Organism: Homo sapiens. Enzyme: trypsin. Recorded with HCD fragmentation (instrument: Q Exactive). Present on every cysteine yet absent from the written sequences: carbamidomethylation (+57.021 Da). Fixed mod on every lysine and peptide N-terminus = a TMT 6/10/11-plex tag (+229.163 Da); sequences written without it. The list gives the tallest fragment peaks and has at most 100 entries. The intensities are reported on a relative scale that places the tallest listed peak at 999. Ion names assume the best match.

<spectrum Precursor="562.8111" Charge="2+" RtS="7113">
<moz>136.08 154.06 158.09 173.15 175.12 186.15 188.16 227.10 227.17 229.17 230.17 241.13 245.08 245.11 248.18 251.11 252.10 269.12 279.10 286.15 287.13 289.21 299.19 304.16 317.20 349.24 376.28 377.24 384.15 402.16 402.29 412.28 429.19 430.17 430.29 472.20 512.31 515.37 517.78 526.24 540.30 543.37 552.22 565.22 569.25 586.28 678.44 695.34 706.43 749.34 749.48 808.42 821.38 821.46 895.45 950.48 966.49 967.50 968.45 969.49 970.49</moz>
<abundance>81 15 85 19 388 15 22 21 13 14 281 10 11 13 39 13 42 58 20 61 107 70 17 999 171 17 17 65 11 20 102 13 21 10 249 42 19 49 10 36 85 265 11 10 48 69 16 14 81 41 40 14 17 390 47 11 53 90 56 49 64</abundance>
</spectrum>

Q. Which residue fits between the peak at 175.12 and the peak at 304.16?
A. The difference is 129.04, which corresponds to glutamate (E), residue mass 129.04.

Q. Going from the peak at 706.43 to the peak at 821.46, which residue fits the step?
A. Taking the difference yields 115.03, in agreement with aspartate (D), residue mass 115.03.

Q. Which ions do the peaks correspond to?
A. 304.16 y2, 821.46 b5, 175.12 y1, 230.17 tag ion, 543.37 b3, 430.29 b2, 317.20 b1, 287.13 y2-NH3, 402.29 a2, 158.09 y1-NH3, 706.43 b4, 136.08 imm Y, 289.21 a1, 286.15 y2-H2O, 515.37 a3, 279.10 internal-YD, 402.16 y3-NH3, 678.44 a4, 695.34 y5, 808.42 y6, 412.28 b2-H2O, 227.17 internal-IL, 245.08 internal-DE, 565.22 y4-NH3

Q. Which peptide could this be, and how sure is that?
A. SILYDER
Probability: 99%

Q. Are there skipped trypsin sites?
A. None present.